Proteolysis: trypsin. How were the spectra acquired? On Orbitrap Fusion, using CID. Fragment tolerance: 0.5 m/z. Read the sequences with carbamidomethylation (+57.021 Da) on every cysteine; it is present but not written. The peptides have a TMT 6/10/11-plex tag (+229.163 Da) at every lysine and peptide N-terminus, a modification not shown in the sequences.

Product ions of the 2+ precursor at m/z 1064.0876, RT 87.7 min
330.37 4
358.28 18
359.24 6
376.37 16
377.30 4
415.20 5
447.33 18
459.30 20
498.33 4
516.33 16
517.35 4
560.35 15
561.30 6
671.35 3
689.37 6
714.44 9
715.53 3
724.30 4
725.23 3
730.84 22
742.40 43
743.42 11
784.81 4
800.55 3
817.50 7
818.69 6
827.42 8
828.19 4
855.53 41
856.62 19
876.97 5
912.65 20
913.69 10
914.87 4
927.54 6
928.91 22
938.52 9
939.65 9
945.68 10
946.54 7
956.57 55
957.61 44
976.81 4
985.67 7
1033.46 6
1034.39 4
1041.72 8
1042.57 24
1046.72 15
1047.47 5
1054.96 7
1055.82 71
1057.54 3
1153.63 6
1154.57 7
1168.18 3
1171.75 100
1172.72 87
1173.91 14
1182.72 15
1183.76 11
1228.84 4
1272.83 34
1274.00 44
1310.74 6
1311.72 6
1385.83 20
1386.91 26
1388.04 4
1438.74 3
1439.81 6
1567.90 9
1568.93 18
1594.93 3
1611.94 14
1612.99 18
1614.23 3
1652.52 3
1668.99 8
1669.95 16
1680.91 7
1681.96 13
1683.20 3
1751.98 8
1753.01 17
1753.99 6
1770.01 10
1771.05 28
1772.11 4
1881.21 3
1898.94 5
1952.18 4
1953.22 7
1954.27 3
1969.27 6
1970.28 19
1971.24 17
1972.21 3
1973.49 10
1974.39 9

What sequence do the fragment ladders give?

Given a precursor m/z of 1064.0876 and a charge of 2+, the neutral mass equals 2126.161 Da.

y-ion series, C-terminus onward, starting at 19.018 (water plus a proton):
y1 376.37: +357.35 = K(+229.16)
y2 447.33: +70.96 = A
y3 560.35: +113.02 = L/I
y4 689.37: +129.02 = E
y5 817.50: +128.13 = Q
y6 945.68: +128.18 = Q
y8 1171.75: +226.07 = a gap consistent with E + P, or L/I + L/I
y9 1272.83: +101.08 = T
y10 1385.83: +113.00 = L/I
y12 1611.94: +226.11 = a gap consistent with E + P, or L/I + L/I
y13 1668.99: +57.05 = G
y14 1770.01: +101.02 = T
Gap from the last y ion to MH+: 357.16 = Q with the terminal +229.16

b ions: N-terminus first, starting mass one proton (1.007):
b1 358.28: +357.27 = Q with the terminal +229.16
b2 459.30: +101.02 = T
b3 516.33: +57.03 = G
b5 742.40: +226.07 = a gap consistent with E + P, or L/I + L/I
b6 855.53: +113.13 = L/I
b7 956.57: +101.04 = T
b9 1182.72: +226.15 = a gap consistent with E + P, or L/I + L/I
b10 1310.74: +128.02 = Q
b11 1438.74: +128.00 = Q
b12 1567.90: +129.16 = E
b13 1680.91: +113.01 = L/I
b14 1751.98: +71.07 = A
Last b ion to whole peptide (MH+, less water): 357.18 = K(+229.16)

So far the sequence reads QTG<226.07>LT<226.15>QQELAK, with masses in place of the unread parts. L = Leu or Ile.

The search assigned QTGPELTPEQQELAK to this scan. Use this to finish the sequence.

226.07: PE, 226.095 by calculation
226.15: PE, 226.095 by calculation
The whole peptide comes to 2126.162 Da, against 2126.161 measured.

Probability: 99%
Interpreted peaks:
| m/z | ion |
|---|---|
| 1171.75 | y8 |
| 1172.72 | y8 isotope |
| 956.57 | b7 |
| 742.40 | b5 |
| 855.53 | b6 |
| 1272.83 | y9 |
| 1385.83 | y10 |
| 459.30 | b2 |
| 856.62 | b6 isotope |
| 358.28 | b1 |
| 447.33 | y2 |
| 1612.99 | y12 isotope |
| 1753.01 | y14-NH3 |
| 376.37 | y1 |
| 516.33 | b3 |
| 1182.72 | b9 |
| 560.35 | y3 |
| 1611.94 | y12 |
| 1183.76 | b9 isotope |
| 743.42 | b5 isotope |
| 1770.01 | y14 |
| 945.68 | y6 |
| 1567.90 | b12 |
| 938.52 | b7-H2O |
| 714.44 | a5 |
| 1751.98 | b14 |
| 1668.99 | y13 |
| 1680.91 | b13 |
| 946.54 | y6 isotope |
| 817.50 | y5 |
| 689.37 | y4 |
| 1310.74 | b10 |
| 1153.63 | y8-H2O |
| 927.54 | y6-H2O |
| 1753.99 | y14-NH3 isotope |
| 1311.72 | b10 isotope |
| 561.30 | y3 isotope |
| 517.35 | b3 isotope |
| 377.30 | y1 isotope |
| 724.30 | b5-H2O |
| 330.37 | a1 |
| 498.33 | b3-H2O |
| 800.55 | y5-NH3 |
| 1594.93 | y12-NH3 |
| 1438.74 | b11 |
| 1057.54 | y7-NH3 |